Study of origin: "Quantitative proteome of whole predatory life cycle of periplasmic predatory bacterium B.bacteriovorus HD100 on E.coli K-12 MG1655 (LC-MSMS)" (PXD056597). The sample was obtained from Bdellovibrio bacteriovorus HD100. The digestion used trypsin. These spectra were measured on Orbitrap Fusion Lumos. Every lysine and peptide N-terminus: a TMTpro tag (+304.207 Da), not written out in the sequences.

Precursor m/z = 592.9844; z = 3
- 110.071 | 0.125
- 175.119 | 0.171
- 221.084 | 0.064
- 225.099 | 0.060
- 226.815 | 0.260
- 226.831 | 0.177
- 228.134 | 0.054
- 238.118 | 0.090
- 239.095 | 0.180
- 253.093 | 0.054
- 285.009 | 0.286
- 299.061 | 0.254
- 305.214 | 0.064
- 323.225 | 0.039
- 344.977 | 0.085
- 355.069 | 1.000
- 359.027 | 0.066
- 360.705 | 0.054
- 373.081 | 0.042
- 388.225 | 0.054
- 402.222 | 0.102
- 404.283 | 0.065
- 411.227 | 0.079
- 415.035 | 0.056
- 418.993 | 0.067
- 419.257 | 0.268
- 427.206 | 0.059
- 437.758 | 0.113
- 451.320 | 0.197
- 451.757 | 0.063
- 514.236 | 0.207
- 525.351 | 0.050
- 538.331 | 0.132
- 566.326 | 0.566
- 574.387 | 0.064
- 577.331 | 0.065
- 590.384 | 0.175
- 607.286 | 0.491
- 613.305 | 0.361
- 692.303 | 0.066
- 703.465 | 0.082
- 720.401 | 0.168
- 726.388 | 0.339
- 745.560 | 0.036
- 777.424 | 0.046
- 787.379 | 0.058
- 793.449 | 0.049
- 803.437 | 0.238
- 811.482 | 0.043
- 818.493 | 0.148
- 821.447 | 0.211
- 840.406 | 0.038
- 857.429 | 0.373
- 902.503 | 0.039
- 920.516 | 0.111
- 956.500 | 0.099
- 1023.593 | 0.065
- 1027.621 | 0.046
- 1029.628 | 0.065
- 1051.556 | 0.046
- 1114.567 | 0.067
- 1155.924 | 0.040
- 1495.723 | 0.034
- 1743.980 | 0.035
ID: NFPGTVMIVSHDR
Match confidence: 0.75
Lower-ranked matches: NFPGTVMLVSHDR (0.25)
These differ only by I and L, which have the same mass.
Neutral mass: 1775.931 Da
Fragment assignments for the leading candidate: {"110.071": "imm H", "175.119": "y1", "225.099": "internal SH", "253.093": "internal HD", "305.214": "cleaved tag", "419.257": "b1", "427.206": "y3", "514.236": "y4", "538.331": "a2", "566.326": "b2", "613.305": "y5", "720.401": "b4", "726.388": "y6", "793.449": "a5", "803.437": "b5-H2O", "821.447": "b5", "840.406": "y7-NH3", "857.429": "y7", "902.503": "b6-H2O", "920.516": "b6", "956.500": "y8", "1051.556": "b7", "1114.567": "y10"}